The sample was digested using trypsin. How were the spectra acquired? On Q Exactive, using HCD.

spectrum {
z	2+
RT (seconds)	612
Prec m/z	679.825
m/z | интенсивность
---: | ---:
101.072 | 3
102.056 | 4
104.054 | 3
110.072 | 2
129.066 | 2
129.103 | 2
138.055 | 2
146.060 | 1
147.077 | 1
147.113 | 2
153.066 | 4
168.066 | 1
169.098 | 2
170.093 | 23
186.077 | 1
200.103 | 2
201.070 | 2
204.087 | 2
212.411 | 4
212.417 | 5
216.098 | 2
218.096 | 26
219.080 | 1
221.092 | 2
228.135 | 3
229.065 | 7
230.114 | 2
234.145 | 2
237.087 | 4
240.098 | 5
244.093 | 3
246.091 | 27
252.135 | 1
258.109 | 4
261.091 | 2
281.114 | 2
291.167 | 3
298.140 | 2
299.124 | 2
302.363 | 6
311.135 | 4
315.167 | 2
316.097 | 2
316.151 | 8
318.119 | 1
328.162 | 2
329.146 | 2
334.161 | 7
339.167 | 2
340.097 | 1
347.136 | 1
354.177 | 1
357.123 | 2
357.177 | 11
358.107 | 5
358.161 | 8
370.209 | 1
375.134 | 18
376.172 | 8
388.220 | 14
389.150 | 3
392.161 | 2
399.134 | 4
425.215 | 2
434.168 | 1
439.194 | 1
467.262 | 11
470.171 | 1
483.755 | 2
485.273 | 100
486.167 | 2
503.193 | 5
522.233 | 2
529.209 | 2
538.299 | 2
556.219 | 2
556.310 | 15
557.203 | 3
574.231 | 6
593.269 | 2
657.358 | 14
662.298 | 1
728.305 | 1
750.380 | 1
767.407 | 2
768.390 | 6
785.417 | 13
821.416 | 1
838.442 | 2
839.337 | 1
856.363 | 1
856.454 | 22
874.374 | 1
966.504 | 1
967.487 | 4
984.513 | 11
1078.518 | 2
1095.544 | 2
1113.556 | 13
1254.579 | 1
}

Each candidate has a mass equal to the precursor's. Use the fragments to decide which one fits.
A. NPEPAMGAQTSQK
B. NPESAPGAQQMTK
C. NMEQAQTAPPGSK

C - NMEQAQTAPPGSK. Ion types: b and y; matched: 1 for A, 1 for B and 16 for C.

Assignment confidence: 0.99
Assignments: 485.273 y_5, 246.091 b_2, 218.096 a_2, 856.454 y_9, 375.134 b_3, 556.310 y_6, 388.220 y_4, 657.358 y_7, 785.417 y_8, 1113.556 y_11, 984.513 y_10, 467.262 y_5-18, 229.065 b_2-17, 768.390 y_8-17, 574.231 b_5, 503.193 b_4, 358.107 b_3-17, 240.098 EQ-18 internal, 258.109 EQ internal, 967.487 y_10-17, 102.056 imm. E, 311.135 EQA-18 internal, 389.150 MEQ internal, 291.167 y_3, 101.072 imm. Q, 104.054 imm. M, 557.203 b_5-17, 486.167 b_4-17, 200.103 QA internal, 147.113 y_1, 339.167 PPGS internal, 767.407 y_8-18, 328.162 QAQ internal, 357.123 b_3-18, 1095.544 y_11-18, 261.091 ME internal, 838.442 y_9-18, 234.145 y_2, 556.219 b_5-18, 483.755 y_10-18^2+, 329.146 EQA internal, 169.098 AP internal, 230.114 QT internal, 129.103 y_1-18, 538.299 y_6-18, 370.209 y_4-18, 966.504 y_10-18, 347.136 a_3, 856.363 b_8-18, 874.374 b_8, 252.135 PPG internal